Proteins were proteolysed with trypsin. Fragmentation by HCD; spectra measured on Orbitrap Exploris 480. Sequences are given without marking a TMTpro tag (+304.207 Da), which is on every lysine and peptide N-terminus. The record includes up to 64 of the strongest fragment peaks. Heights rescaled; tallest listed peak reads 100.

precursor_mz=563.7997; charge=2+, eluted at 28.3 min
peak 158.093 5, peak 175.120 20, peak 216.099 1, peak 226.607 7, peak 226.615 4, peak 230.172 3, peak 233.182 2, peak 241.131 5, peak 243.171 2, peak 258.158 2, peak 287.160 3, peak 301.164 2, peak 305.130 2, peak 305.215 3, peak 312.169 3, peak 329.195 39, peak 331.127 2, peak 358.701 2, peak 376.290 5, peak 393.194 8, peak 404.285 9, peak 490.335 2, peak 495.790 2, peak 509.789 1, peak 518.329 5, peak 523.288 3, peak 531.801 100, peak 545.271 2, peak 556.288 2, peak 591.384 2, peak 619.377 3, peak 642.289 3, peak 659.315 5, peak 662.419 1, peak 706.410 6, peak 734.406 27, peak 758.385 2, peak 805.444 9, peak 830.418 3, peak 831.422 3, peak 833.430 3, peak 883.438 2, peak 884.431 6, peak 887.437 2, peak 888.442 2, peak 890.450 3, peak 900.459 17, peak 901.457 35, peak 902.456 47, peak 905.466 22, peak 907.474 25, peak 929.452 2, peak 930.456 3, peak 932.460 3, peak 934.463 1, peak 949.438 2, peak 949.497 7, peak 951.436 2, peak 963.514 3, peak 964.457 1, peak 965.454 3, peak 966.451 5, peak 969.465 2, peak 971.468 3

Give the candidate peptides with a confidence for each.
VNTDAM(+15.99)R (confidence 99%)

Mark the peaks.
175.120 = y1 | 393.194 = y3 | 404.285 = b1 | 518.329 = b2 | 619.377 = b3 | 734.406 = b4 | 805.444 = b5 | 158.093 = y1-NH3 | 258.158 = y2-CH4SO | 305.130 = y2-NH3 | 329.195 = y3-CH4SO | 545.271 = y5-CH4SO | 659.315 = y6-CH4SO | 934.463 = b6-H2O | 376.290 = a1 | 490.335 = a2 | 591.384 = a3 | 706.410 = a4 | 531.801 = precursor-CH4SO++ | 305.215 = whole tag